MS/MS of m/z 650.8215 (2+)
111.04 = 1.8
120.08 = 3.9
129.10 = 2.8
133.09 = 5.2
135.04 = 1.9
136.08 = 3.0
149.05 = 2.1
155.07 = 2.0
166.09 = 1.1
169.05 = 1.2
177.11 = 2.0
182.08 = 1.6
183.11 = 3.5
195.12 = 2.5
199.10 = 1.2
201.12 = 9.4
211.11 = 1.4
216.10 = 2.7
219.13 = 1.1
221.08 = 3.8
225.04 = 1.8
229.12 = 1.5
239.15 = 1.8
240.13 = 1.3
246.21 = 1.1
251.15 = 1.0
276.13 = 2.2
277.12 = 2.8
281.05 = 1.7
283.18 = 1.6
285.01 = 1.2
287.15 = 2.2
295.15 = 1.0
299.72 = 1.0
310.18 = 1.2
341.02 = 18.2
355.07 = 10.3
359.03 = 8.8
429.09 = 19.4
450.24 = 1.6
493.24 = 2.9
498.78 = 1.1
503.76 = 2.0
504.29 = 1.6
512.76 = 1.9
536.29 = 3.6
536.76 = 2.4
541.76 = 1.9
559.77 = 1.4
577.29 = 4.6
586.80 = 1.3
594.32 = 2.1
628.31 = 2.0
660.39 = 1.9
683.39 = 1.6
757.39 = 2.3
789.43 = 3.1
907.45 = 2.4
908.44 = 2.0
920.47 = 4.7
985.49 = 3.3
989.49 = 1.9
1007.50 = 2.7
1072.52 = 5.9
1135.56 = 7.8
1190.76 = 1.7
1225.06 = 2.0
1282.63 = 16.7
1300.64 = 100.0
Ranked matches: {"EVFRKEMSQF": 0.99}
Modifications: none
Molecular formula: C58H89N15O17S
Theoretical neutral mass: 1299.6282 Da
Error: +0.2 ppm
Bonds covered: 6 of 9
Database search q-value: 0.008
From protein: Histone-lysine N-methyltransferase SETD2 (SETD2, Q9BYW2)
Protein positions: 2472-2481
Organism: Homo sapiens
Precursor neutral mass: 1299.628 Da
Marked peaks:
120.08 → immonium F
166.09 → y1
201.12 → a2
211.11 → b2-H2O
229.12 → b2
276.13 → y2-H2O
277.12 → y2-NH3
536.76 → y8²⁺
559.77 → b9-NH3²⁺
577.29 → y9-H2O²⁺
660.39 → b5
789.43 → b6
907.45 → y7-H2O
908.44 → y7-NH3
920.47 → b7
989.49 → b8-H2O
1007.50 → b8
1072.52 → y8
1135.56 → b9
1300.64 → precursor

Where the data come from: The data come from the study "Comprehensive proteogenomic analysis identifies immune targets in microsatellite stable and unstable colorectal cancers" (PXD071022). Derived from Homo sapiens. Conditions of this sample: material: primary tumor tissue (colon); clinical group: colorectal adenocarcinoma; extract: HLA class I peptides (W6/32 immunoprecipitation). Protease: none. Data were collected on Orbitrap Ascend.